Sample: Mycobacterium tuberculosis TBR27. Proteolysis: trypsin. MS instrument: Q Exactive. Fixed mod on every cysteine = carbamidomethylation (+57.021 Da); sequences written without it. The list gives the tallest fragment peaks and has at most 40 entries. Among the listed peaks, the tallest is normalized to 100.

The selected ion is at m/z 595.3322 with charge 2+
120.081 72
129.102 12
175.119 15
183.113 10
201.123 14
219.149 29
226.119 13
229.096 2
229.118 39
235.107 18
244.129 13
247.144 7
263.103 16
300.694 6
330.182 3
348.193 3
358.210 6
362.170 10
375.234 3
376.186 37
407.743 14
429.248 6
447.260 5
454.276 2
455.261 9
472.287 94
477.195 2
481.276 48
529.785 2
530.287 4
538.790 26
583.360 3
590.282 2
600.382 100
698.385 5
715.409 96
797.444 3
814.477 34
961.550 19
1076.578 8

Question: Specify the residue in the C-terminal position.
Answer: That is arginine (R).

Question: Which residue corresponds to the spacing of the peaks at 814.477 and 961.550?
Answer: They sit 147.073 apart, and that matches phenylalanine (F) (residue mass 147.068).

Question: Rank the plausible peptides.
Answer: LDFVDKPSLR - 99%

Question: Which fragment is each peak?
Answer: 120.081 (immonium F), 175.119 (y1), 201.123 (a2), 219.149 (int(FV-28)), 229.118 (b2), 235.107 (int(DF-28)), 244.129 (int(DK)), 247.144 (int(FV)), 263.103 (int(DF)), 300.694 (y5^2), 348.193 (a3), 358.210 (y6^2), 362.170 (int(DFV)), 375.234 (y3), 376.186 (b3), 407.743 (y7^2), 454.276 (y4-18), 455.261 (y4-17), 472.287 (y4), 477.195 (int(DFVD)), 481.276 (y8^2), 529.785 (y9-18^2), 538.790 (y9^2), 583.360 (y5-17), 590.282 (b5), 600.382 (y5), 698.385 (y6-17), 715.409 (y6), 814.477 (y7), 961.550 (y8), 1076.578 (y9)

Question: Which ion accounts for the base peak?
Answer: The annotation at m/z 600.382 is y5, which stands for the last 5 residues (KPSLR), charge 1+.

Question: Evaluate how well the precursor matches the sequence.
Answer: Calculated m/z 595.3324 implies an error of -0.4 ppm.

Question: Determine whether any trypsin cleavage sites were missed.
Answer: No, none.